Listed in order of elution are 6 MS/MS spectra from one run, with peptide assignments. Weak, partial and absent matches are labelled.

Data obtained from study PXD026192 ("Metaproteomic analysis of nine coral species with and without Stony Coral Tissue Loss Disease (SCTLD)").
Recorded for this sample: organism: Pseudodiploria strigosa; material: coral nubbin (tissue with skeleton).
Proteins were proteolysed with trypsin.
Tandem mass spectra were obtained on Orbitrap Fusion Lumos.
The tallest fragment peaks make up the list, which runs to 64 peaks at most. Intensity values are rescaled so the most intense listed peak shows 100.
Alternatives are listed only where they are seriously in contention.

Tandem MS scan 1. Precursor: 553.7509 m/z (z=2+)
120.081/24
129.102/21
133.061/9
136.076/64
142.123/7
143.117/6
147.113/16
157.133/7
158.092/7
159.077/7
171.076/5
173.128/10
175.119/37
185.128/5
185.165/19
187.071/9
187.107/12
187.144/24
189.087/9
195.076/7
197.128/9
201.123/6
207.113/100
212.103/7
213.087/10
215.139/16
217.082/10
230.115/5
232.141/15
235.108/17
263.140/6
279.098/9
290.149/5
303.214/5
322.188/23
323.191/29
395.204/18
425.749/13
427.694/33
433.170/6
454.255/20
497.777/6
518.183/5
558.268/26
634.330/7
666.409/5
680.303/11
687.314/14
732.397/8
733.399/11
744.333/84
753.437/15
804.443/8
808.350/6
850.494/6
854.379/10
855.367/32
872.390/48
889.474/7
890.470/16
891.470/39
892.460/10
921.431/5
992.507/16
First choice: no reliable match

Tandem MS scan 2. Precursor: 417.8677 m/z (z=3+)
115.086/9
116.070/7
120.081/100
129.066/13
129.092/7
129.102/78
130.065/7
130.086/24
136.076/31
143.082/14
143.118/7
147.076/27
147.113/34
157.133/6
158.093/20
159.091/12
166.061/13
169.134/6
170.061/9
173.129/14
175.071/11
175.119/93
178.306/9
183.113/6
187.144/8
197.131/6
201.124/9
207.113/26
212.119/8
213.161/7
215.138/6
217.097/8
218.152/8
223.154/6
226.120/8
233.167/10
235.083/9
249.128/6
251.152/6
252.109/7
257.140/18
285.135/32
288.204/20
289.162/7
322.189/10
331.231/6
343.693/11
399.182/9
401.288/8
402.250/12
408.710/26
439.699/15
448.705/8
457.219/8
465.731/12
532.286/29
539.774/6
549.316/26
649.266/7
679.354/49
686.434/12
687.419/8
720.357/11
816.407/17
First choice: SSFNHFDKNR
How sure: 95%
Competing matches: n/a
Precursor error: +1.6 ppm
Ions assigned:
115.086/9 (?)
116.070/7 (?)
120.081/100 (F immonium)
129.066/13 (?)
129.092/7 (?)
129.102/78 (?)
130.065/7 (?)
130.086/24 (?)
136.076/31 (?)
143.082/14 (?)
143.118/7 (?)
147.076/27 (a2)
147.113/34 (?)
157.133/6 (?)
158.093/20 (y1-17)
159.091/12 (?)
166.061/13 (?)
169.134/6 (?)
170.061/9 (?)
173.129/14 (?)
175.071/11 (b2)
175.119/93 (y1)
178.306/9 (?)
183.113/6 (?)
187.144/8 (?)
197.131/6 (?)
201.124/9 (?)
207.113/26 (?)
212.119/8 (?)
213.161/7 (?)
215.138/6 (?)
217.097/8 (?)
218.152/8 (?)
223.154/6 (?)
226.120/8 (?)
233.167/10 (?)
235.083/9 (?)
249.128/6 (?)
251.152/6 (?)
252.109/7 (?)
257.140/18 (?)
285.135/32 (?)
288.204/20 (?)
289.162/7 (y2)
322.189/10 (?)
331.231/6 (?)
343.693/11 (?)
399.182/9 (?)
401.288/8 (?)
402.250/12 (?)
408.710/26 (y6^2)
439.699/15 (?)
448.705/8 (?)
457.219/8 (y7-17^2)
465.731/12 (y7^2)
532.286/29 (y4)
539.774/6 (?)
549.316/26 (?)
649.266/7 (?)
679.354/49 (y5)
686.434/12 (?)
687.419/8 (?)
720.357/11 (?)
816.407/17 (y6)

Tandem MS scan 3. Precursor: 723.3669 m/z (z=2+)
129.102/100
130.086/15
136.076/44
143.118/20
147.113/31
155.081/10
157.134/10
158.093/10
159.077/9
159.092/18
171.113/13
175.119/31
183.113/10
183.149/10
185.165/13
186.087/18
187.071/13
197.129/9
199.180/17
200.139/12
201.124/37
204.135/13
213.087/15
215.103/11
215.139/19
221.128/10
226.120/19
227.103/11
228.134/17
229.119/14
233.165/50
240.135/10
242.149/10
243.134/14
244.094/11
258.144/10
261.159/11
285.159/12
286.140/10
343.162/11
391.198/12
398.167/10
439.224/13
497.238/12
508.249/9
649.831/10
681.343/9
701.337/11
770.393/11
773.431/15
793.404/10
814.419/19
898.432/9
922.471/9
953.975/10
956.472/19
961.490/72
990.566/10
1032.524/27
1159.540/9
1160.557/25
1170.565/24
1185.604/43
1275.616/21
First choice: GIGGEAPAWVAFDR
How sure: 90%
Competing matches: n/a
Precursor error: +6.5 ppm
Ions assigned:
129.102/100 (?)
130.086/15 (?)
136.076/44 (?)
143.118/20 (a2)
147.113/31 (?)
155.081/10 (?)
157.134/10 (?)
158.093/10 (y1-17)
159.077/9 (?)
159.092/18 (W immonium)
171.113/13 (b2)
175.119/31 (y1)
183.113/10 (?)
183.149/10 (?)
185.165/13 (?)
186.087/18 (?)
187.071/13 (?)
197.129/9 (?)
199.180/17 (?)
200.139/12 (a3)
201.124/37 (?)
204.135/13 (?)
213.087/15 (?)
215.103/11 (?)
215.139/19 (?)
221.128/10 (?)
226.120/19 (?)
227.103/11 (?)
228.134/17 (b3)
229.119/14 (?)
233.165/50 (?)
240.135/10 (APA internal)
242.149/10 (?)
243.134/14 (?)
244.094/11 (GGE internal)
258.144/10 (?)
261.159/11 (?)
285.159/12 (b4)
286.140/10 (?)
343.162/11 (?)
391.198/12 (?)
398.167/10 (?)
439.224/13 (?)
497.238/12 (?)
508.249/9 (y4)
649.831/10 (?)
681.343/9 (?)
701.337/11 (?)
770.393/11 (?)
773.431/15 (?)
793.404/10 (y6)
814.419/19 (?)
898.432/9 (?)
922.471/9 (?)
953.975/10 (?)
956.472/19 (?)
961.490/72 (y8)
990.566/10 (?)
1032.524/27 (y9)
1159.540/9 (?)
1160.557/25 (?)
1170.565/24 (?)
1185.604/43 (?)
1275.616/21 (y12)

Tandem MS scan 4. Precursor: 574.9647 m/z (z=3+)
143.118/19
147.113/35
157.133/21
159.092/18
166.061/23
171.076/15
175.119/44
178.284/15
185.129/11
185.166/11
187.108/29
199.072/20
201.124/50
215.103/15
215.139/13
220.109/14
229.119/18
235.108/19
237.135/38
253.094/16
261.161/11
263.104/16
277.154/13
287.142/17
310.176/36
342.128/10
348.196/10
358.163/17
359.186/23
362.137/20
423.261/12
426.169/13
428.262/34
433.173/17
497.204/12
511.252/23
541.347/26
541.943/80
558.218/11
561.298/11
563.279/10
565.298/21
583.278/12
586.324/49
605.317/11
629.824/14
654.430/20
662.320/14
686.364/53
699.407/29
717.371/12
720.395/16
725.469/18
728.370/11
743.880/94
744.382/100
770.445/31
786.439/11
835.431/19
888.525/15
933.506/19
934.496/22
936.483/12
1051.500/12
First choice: VHDLEIALDEEQRR
How sure: 90%
Competing matches: n/a
Precursor error: +1.5 ppm
Ions assigned:
143.118/19 (?)
147.113/35 (?)
157.133/21 (?)
159.092/18 (?)
166.061/23 (?)
171.076/15 (?)
175.119/44 (y1)
178.284/15 (?)
185.129/11 (?)
185.166/11 (?)
187.108/29 (?)
199.072/20 (?)
201.124/50 (?)
215.103/15 (?)
215.139/13 (?)
220.109/14 (?)
229.119/18 (?)
235.108/19 (?)
237.135/38 (b2)
253.094/16 (?)
261.161/11 (?)
263.104/16 (?)
277.154/13 (?)
287.142/17 (?)
310.176/36 (?)
342.128/10 (?)
348.196/10 (?)
358.163/17 (DLE internal)
359.186/23 (y5^2)
362.137/20 (?)
423.261/12 (?)
426.169/13 (?)
428.262/34 (?)
433.173/17 (?)
497.204/12 (?)
511.252/23 (?)
541.347/26 (?)
541.943/80 (y13^3)
558.218/11 (?)
561.298/11 (?)
563.279/10 (?)
565.298/21 (y9^2)
583.278/12 (?)
586.324/49 (?)
605.317/11 (?)
629.824/14 (y10^2)
654.430/20 (?)
662.320/14 (?)
686.364/53 (y11^2)
699.407/29 (?)
717.371/12 (y5)
720.395/16 (?)
725.469/18 (?)
728.370/11 (?)
743.880/94 (y12^2)
744.382/100 (y12^2 13C)
770.445/31 (?)
786.439/11 (?)
835.431/19 (?)
888.525/15 (?)
933.506/19 (?)
934.496/22 (?)
936.483/12 (?)
1051.500/12 (?)

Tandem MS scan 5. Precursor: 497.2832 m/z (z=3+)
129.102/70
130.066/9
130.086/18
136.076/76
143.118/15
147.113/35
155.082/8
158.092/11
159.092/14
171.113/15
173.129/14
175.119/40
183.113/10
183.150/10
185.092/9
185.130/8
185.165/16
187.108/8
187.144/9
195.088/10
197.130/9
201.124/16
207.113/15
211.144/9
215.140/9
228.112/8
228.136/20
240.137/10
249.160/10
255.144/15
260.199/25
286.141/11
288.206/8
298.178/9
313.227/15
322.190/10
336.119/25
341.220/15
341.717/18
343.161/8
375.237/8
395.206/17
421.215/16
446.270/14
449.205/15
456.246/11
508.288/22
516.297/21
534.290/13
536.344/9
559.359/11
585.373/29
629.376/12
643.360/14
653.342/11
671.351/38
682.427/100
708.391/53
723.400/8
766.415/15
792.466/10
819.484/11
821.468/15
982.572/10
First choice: HGSIIYHPSLLPR
How sure: 70%
Competing matches: HGSIIYHPSILPR [25%]
These differ only by I and L, which have the same mass.
Ions assigned under the best match:
129.102/70 (?)
130.066/9 (?)
130.086/18 (?)
136.076/76 (Y immonium)
143.118/15 (?)
147.113/35 (?)
155.082/8 (?)
158.092/11 (y1-17)
159.092/14 (?)
171.113/15 (?)
173.129/14 (?)
175.119/40 (y1)
183.113/10 (?)
183.150/10 (?)
185.092/9 (?)
185.130/8 (?)
185.165/16 (?)
187.108/8 (?)
187.144/9 (?)
195.088/10 (b2)
197.130/9 (?)
201.124/16 (?)
207.113/15 (?)
211.144/9 (?)
215.140/9 (?)
228.112/8 (?)
228.136/20 (?)
240.137/10 (?)
249.160/10 (?)
255.144/15 (y2-17)
260.199/25 (?)
286.141/11 (?)
288.206/8 (?)
298.178/9 (PSL internal)
313.227/15 (?)
322.190/10 (?)
336.119/25 (?)
341.220/15 (?)
341.717/18 (y6^2)
343.161/8 (?)
375.237/8 (?)
395.206/17 (b4)
421.215/16 (?)
446.270/14 (?)
449.205/15 (?)
456.246/11 (?)
508.288/22 (b5)
516.297/21 (?)
534.290/13 (?)
536.344/9 (?)
559.359/11 (?)
585.373/29 (y5)
629.376/12 (?)
643.360/14 (a6)
653.342/11 (b6-18)
671.351/38 (b6)
682.427/100 (y6)
708.391/53 (?)
723.400/8 (?)
766.415/15 (?)
792.466/10 (?)
819.484/11 (y7)
821.468/15 (?)
982.572/10 (?)

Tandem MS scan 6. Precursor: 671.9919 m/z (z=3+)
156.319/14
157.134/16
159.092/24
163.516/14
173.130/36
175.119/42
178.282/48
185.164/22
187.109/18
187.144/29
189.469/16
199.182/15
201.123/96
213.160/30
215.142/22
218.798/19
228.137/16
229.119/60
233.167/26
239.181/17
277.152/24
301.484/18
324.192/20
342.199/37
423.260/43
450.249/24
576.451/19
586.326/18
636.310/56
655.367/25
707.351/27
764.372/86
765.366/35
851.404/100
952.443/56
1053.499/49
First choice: no confident match